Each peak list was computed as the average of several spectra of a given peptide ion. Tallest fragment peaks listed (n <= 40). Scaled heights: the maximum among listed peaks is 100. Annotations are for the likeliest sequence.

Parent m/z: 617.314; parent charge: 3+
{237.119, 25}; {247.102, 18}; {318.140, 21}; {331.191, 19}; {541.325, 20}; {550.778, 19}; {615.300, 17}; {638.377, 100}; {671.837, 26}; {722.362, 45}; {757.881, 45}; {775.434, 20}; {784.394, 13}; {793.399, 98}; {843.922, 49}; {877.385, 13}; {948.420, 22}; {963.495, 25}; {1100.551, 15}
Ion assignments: {"237.119": "a2", "247.102": "b2-H2O", "318.140": "b3-H2O", "331.191": "y3", "541.325": "y5", "550.778": "y10²⁺", "615.300": "y11²⁺", "638.377": "y6", "671.837": "y12²⁺", "722.362": "y13²⁺", "757.881": "y14²⁺", "775.434": "y7", "784.394": "y15-H2O²⁺", "793.399": "y15²⁺", "843.922": "y16²⁺", "963.495": "y9", "1100.551": "y10"}
Ranked matches:
* YTAATLEHGMHPPISPK (0.99)
Modifications: none
Explained intensity: 94%
Cleavages seen: 12 of 16

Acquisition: The biological source of the sample is Zea mays. Fragmentation | CID.